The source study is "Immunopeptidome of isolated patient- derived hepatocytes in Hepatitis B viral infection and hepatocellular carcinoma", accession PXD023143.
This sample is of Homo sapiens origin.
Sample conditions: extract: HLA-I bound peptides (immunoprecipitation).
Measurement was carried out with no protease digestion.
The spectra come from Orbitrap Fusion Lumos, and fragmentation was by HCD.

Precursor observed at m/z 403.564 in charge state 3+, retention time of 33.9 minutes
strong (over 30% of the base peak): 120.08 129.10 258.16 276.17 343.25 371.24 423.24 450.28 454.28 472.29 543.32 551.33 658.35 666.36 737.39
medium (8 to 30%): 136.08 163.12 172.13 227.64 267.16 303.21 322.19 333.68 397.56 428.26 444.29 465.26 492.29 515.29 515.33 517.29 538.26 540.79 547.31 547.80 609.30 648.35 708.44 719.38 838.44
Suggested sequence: RTITADTFRK
Probability correct: 99%
Formula: C52H89N17O16 | Calculated mass: 1207.6673 Da | Intensity explained: 78% | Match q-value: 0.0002 | Source protein: Erythropoietin (EPO, P01588) | Position in protein: 158-167 | Order not shown by the fragments: R1-T2, R9-K10
Ion assignments: y2 +RK at 303.21, y3 +F at 450.28, y4 +T at 551.33, y4(2+) at 276.17, y5 +D at 666.36, y5(2+) at 333.68, y6 +A at 737.39, y7 +T at 838.44, b2 +RT at 258.16, b3 +I at 371.24, b4 +T at 472.29, b5 +A at 543.32, b6 +D at 658.35, y1-H2O at 129.10, y4-H2O(2+) at 267.16, y5-H2O at 648.35, y6-H2O at 719.38, b4-H2O at 454.28, b4-H2O(2+) at 227.64, a3 at 343.25, a4 at 444.29, a5 at 515.33, p-H2O(3+) at 397.56, immonium F at 120.08